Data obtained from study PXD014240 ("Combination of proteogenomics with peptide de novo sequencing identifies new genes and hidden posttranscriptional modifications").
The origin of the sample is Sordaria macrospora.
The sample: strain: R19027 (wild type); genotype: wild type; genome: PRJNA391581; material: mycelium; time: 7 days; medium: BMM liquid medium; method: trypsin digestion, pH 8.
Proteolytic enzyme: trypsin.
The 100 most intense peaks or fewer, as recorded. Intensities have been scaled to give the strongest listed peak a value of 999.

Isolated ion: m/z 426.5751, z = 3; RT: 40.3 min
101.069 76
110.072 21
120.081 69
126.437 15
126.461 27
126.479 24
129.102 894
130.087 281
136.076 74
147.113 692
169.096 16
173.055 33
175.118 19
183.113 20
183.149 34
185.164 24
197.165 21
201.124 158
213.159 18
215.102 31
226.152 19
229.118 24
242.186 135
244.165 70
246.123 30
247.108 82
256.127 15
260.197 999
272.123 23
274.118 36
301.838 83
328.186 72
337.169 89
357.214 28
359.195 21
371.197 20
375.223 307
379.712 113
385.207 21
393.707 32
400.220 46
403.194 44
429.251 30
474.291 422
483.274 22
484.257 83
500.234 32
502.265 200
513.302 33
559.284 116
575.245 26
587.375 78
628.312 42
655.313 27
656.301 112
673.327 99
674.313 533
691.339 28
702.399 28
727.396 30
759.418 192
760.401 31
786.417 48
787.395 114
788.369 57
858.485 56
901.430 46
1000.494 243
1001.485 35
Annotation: y1 at 147.113, y2 at 260.197, y3 at 375.223, y4 at 474.291, y5 at 587.375, y6 at 702.399, y7 at 759.418, y8 at 858.485, b6 at 691.339, y1-H2O at 129.102, y1-NH3 at 130.087, y2-H2O at 242.186, y3-H2O at 357.214, b2-H2O at 274.118, b3-NH3 at 403.194, b4-NH3 at 502.265, b5-NH3 at 559.284, b6-H2O at 673.327, b6-NH3 at 674.313, b6-H2O++ at 337.169, b7-H2O at 786.417, b7-NH3 at 787.395, b7-H2O++ at 393.707, b9-NH3 at 1001.485, a1 at 101.069, internal GD at 173.055, internal IV-CO at 185.164, internal DI-CO at 201.124, internal IV at 213.159, internal VD at 215.102, internal DI at 229.118, internal VGD at 272.123, internal DIV at 328.186, internal VGDI at 385.207, internal KVGD at 400.220, Imm-Y at 136.076
Candidate sequences: {"QYKVGDIVDIK": "99%"}
Precursor mass error: +0.6 ppm
Share of listed intensity explained: 80%
Cleavages seen: 8 of 10
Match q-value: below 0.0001
Species: Sordaria macrospora